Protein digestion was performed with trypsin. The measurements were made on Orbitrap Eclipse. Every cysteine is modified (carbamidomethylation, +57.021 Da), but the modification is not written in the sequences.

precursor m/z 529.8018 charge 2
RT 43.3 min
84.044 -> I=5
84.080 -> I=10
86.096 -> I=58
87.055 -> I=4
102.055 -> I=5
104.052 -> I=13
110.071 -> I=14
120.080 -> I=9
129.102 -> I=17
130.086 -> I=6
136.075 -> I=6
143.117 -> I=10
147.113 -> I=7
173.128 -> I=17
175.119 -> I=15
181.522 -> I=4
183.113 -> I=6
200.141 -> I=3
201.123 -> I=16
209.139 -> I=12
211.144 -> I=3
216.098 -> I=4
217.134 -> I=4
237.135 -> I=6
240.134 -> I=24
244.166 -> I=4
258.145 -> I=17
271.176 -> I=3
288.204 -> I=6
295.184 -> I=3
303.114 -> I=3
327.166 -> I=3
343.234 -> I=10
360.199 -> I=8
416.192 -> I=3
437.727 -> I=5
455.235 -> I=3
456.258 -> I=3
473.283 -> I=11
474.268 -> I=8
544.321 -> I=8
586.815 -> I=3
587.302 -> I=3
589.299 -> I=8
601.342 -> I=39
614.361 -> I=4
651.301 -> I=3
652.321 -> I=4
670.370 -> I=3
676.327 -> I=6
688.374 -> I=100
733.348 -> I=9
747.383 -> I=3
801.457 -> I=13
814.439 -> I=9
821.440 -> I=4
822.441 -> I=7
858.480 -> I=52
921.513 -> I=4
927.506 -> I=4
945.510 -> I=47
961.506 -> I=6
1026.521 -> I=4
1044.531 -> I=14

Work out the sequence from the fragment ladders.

The precursor is at m/z 529.8018, its charge is 2+, and its neutral mass is 1057.589 Da.

Starting from water plus a proton (19.018), the y series reads from the C-terminus:
y1 175.119: +156.101 = R
y3 360.199: +185.080 = a gap that may be A + N, or G + Q (this step gives no order)
y4 473.283: +113.084 = L/I
y5 544.321: +71.038 = A
y6 601.342: +57.021 = G
y7 688.374: +87.032 = S
y8 801.457: +113.083 = L/I
y9 858.480: +57.023 = G
y10 945.510: +87.030 = S
Between the last y ion and the whole peptide (MH+): 113.09 = L/I

b ions read from the N-terminal end; the starting point is a proton (1.007):
b2 201.123: +200.116 = a gap that may be L/I + S, or T + V (this step gives no order)
b3 258.145: +57.022 = G

From these steps alone: LSGLSGAL[185.080]R. L is written for L/I.

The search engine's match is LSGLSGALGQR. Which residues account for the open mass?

185.080: GQ, 185.080 by calculation
Calculated mass 1057.588 Da; observed 1057.589 Da.

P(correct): 0.99
Ions assigned:
y1 +R 175.119
y3 +GQ 360.199
y4 +L 473.283
y5 +A 544.321
y6 +G 601.342
y7 +S 688.374
y8 +L 801.457
y9 +G 858.480
y10 +S 945.510
b2 +LS 201.123
b3 +G 258.145
y4-NH3 456.258
y10-H2O 927.506
b2-H2O 183.113
b3-H2O 240.134
a2 173.128
internal-SGA 216.098
immonium Q-NH3 84.044
immonium L/I 86.096